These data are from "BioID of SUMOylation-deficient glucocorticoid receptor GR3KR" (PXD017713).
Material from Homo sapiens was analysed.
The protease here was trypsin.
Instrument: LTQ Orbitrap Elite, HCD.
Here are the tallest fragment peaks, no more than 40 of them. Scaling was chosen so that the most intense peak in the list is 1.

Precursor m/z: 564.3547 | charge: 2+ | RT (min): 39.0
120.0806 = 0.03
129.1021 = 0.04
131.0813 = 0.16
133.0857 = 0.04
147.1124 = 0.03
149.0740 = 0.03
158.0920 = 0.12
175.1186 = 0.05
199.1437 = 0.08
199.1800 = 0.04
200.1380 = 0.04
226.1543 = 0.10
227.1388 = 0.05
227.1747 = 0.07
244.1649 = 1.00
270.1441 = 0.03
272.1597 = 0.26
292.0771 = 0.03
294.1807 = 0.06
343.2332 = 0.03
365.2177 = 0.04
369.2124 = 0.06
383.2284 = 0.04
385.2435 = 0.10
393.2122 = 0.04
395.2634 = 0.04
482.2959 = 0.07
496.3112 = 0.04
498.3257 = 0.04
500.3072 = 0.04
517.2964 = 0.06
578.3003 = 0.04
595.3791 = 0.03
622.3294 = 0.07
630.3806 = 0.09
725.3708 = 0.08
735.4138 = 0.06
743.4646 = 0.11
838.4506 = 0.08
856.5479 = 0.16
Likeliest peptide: [Carbamidomethyl]-TLLLLSSVPK - 65%; anything else - 35%
Measured neutral mass: 1126.695 Da
Fragment annotation: y1 147.1124, y2 244.1649, y3 343.2332, y5 517.2964, y6 630.3806, y7 743.4646, y8 856.5479, b2 272.1597, b3 385.2435, b4 498.3257, y1-H2O 129.1021, y2-H2O 226.1543, y2-NH3 227.1388, a1 131.0813, int(LL-CO) 199.1800, int(LL) 227.1747